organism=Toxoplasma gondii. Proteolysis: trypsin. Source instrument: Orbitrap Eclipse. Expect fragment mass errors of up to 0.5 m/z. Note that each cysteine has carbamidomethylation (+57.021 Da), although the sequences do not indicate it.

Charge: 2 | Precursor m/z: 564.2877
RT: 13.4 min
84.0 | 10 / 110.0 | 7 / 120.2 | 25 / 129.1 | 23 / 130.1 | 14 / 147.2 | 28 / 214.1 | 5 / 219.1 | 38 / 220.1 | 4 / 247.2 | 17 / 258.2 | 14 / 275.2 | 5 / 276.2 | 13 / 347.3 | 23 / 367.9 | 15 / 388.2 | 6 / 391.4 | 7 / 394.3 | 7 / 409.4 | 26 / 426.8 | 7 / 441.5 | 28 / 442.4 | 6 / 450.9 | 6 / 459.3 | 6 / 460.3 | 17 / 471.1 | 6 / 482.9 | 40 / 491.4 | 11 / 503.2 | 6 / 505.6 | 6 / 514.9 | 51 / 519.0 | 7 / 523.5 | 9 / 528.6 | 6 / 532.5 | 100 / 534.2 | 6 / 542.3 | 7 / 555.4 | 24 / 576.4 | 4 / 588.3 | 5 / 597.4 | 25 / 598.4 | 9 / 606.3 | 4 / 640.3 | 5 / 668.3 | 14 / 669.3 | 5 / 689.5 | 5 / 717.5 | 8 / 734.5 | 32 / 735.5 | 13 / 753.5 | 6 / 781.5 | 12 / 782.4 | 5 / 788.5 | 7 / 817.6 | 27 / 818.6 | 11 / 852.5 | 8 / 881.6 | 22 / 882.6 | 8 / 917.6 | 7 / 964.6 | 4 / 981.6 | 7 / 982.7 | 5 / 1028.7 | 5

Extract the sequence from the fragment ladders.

The precursor m/z of 564.2877 at charge 2+ translates to a neutral mass of 1126.561 Da.

y ions: C-terminus first, starting mass water plus a proton (19.018):
y1 147.2: +128.2 = K/Q
y2 276.2: +129.0 = E
y3 347.3: +71.1 = A
y4 460.3: +113.0 = L/I
y5 597.4: +137.1 = H
y6 734.5: +137.1 = H
y7 881.6: +147.1 = a gap consistent with F, or M(+15.99)
y8 1028.7: +147.1 = F
Whole peptide (MH+) minus the last y ion: 98.9 = V

The b ions, taken from the N-terminus, build up from a proton (1.007):
b2 247.2: +246.2 = perhaps D + M, or F + V, or M(+15.99) + V (order unknown)
b3 394.3: +147.1 = a gap consistent with F, or M(+15.99)
b5 668.3: +274.0 = perhaps C(+57.02) + N, or H + H (order unknown)
b6 781.5: +113.2 = L/I
b7 852.5: +71.0 = A
b8 981.6: +129.1 = E
Beyond the last b ion, up to the whole peptide (MH+, less water): 128.0 = K/Q

Partial sequence: VF(147.1 Da)HHLAE(K/Q). Leu and Ile weigh the same, so both are written L.

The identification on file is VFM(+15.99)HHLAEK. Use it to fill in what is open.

M(+15.99) accounts for the 147.1 gap (calc. 147.035).
The peptide's calculated mass is 1126.559 Da.

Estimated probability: 99%
Identified fragments: [(110.0, "Imm-H"), (120.2, "Imm-F"), (129.1, "y1-H2O"), (147.2, "y1"), (219.1, "a2"), (247.2, "b2"), (258.2, "y2-H2O"), (276.2, "y2"), (347.3, "y3"), (367.9, "y6++"), (394.3, "b3"), (441.5, "y7++"), (460.3, "y4"), (491.4, "b8++"), (514.9, "y8++"), (555.4, "precursor-H2O++"), (597.4, "y5"), (598.4, "y5 iso1"), (640.3, "a5"), (668.3, "b5"), (669.3, "b5 iso1"), (717.5, "y6-NH3"), (734.5, "y6"), (735.5, "y6 iso1"), (753.5, "a6"), (781.5, "b6"), (782.4, "b6 iso1"), (852.5, "b7"), (881.6, "y7"), (882.6, "y7 iso1"), (981.6, "b8"), (982.7, "b8 iso1"), (1028.7, "y8")]